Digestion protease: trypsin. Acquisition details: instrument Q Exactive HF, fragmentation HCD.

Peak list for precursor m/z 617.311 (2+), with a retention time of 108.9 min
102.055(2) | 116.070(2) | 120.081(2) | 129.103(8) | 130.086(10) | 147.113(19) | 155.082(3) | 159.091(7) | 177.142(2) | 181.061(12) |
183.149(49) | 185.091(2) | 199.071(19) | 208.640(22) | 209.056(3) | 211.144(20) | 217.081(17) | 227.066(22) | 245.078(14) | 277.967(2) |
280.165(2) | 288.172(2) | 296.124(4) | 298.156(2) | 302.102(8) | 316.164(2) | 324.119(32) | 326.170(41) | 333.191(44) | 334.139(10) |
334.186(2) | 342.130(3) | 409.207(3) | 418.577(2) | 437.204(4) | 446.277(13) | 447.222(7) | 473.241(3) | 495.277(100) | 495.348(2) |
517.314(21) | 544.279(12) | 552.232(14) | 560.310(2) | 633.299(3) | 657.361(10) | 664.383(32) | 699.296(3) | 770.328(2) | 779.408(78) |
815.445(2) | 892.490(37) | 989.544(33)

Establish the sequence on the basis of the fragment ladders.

The precursor sits at m/z 617.311 with charge 2+, so the neutral mass is 1232.607 Da.

y series, reading in from the C-terminus, initial value water plus a proton (19.018):
y1 147.113: +128.095 = K
y2 333.191: +186.078 = W
y3 446.277: +113.086 = L/I
y4 517.314: +71.037 = A
y5 664.383: +147.069 = F
y6 779.408: +115.025 = D
y7 892.490: +113.082 = L/I
y8 989.544: +97.054 = P
Last y -> MH+ (whole peptide): 244.07 = a mass that would fit D + E, or M(+15.99) + P

b series read N-terminus first; origin at a proton (1.007):
b2 245.078: +244.071 = a mass that would fit D + E, or M(+15.99) + P
b3 342.130: +97.052 = P

Together the steps give <244.071>PLDFALWK, with each open stretch written as its mass. L is written for L/I.

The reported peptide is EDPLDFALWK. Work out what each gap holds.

The gap of 244.071 is ED, calculated 244.070.
The peptide's calculated mass is 1232.608 Da.

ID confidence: very strong
Matched peaks: 147.113 y1, 333.191 y2, 446.277 y3, 517.314 y4, 664.383 y5, 779.408 y6, 892.490 y7, 989.544 y8, 495.277 y8 2+, 245.078 b2, 342.130 b3, 129.103 y1-H2O, 130.086 y1-NH3, 316.164 y2-NH3, 544.279 y9-NH3 2+, 227.066 b2-H2O, 324.119 b3-H2O, 437.204 b4-H2O, 552.232 b5-H2O, 699.296 b6-H2O, 102.055 a1, 217.081 a2, 183.149 PL-CO internal, 211.144 PL internal, 326.170 DPL internal, 334.139 DFA internal, 447.222 LDFA internal, 473.241 PLDF internal, 657.361 PLDFAL internal, 120.081 immonium F, 159.091 immonium W